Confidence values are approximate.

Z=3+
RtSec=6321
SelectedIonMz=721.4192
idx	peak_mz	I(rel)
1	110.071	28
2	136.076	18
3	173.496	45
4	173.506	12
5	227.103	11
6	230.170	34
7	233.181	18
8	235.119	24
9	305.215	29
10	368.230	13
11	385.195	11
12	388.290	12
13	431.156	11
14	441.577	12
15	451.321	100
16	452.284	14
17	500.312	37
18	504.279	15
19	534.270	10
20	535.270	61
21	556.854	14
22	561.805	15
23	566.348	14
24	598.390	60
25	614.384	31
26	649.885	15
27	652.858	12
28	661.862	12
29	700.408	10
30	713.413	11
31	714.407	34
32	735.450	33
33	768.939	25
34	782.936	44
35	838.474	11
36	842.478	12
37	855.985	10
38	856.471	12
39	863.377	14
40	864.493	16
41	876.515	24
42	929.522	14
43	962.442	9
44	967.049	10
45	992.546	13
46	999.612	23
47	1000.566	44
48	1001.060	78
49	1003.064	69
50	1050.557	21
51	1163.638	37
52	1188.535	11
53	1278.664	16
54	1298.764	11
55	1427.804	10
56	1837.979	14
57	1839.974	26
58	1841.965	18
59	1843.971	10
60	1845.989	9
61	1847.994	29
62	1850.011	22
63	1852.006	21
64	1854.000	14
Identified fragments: 451.321 y1, 598.390 y2, 735.450 y3, 368.230 y3++, 864.493 y4, 1050.557 y6, 1163.638 y7, 1278.664 y8, 855.985 y9++, 452.284 b1, 999.612 b3, 500.312 b3++, 556.854 b4++, 1298.764 b6, 649.885 b6++, 1427.804 b7, 714.407 b7++, 782.936 b8++, 856.471 b9++, 110.071 immonium H, 305.215 cleaved tag
Best candidate: (tmtpro)-FK(tmtpro)DLGEEHFK(tmtpro)
Chance of being right: 99%
Elemental formula: C82[13C]21H159N17[15N]6O26 | Mass error: +0.2 ppm | Bond coverage: 8 of 9 | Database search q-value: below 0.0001 | From protein: Albumin (ALB, P02769) | Residues: 35-44 | Taxon: Bos taurus | Measured neutral mass: 2161.236 Da | Stretches of unproven order: G5-E6

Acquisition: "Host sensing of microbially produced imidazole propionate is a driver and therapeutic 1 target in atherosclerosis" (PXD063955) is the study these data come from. Sample organism: Mus musculus. The digestion used trypsin. Recorded with HCD fragmentation (instrument: Orbitrap Fusion).